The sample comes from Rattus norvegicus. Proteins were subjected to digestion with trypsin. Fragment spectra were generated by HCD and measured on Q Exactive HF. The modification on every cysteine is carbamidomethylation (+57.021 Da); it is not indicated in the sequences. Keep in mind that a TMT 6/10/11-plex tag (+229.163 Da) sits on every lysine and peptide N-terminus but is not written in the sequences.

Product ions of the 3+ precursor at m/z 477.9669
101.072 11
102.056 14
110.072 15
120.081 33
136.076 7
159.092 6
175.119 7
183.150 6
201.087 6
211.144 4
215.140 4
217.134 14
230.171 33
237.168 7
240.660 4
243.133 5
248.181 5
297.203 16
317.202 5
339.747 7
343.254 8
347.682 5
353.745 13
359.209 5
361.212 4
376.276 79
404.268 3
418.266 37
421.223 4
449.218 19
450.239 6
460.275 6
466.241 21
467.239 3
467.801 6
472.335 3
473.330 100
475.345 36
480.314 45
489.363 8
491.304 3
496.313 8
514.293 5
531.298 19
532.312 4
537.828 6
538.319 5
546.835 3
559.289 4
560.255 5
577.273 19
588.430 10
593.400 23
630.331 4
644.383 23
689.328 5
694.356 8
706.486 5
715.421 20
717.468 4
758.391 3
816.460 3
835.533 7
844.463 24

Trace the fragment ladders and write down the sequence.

The precursor's neutral mass is 1430.879 Da, given m/z 477.9669 and charge 3+.

Start at 19.018 (water plus a proton) and follow the y series from the C-terminus:
y1 376.276: +357.258 = K(+229.16)
y2 475.345: +99.069 = V
y3 588.430: +113.085 = L/I
y4 717.468: +129.038 = E
Subtract the last y ion from the whole peptide (MH+): 714.42 = unidentified residues

b series, N-terminal residue first, counted from a proton (1.007):
b1 359.209: +358.202 = a gap consistent with E, after taking off the terminal +229.16
b3 531.298: +172.089 = perhaps A + T (order unknown)
b4 644.383: +113.085 = L/I
b5 715.421: +71.038 = A
b6 844.463: +129.042 = E
The last b ion falls 569.41 short of MH+ minus water, which corresponds to unidentified residues

These singly charged ions give only part of the sequence: <358.202><172.089>LAELVK. L = Leu or Ile.

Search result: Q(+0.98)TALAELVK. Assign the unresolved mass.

The gap of 358.202 is (+229.16)-Q(+0.98), calculated 358.206.
The gap of 172.089 is TA, calculated 172.085.
Total: 1430.875 Da calculated, 1430.879 Da from the precursor.

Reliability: secure
Interpreted peaks: [(102.056, "Imm-E"), (230.171, "intact tag"), (359.209, "b1"), (376.276, "y1"), (475.345, "y2"), (531.298, "b3"), (588.430, "y3"), (644.383, "b4"), (715.421, "b5"), (717.468, "y4"), (844.463, "b6")]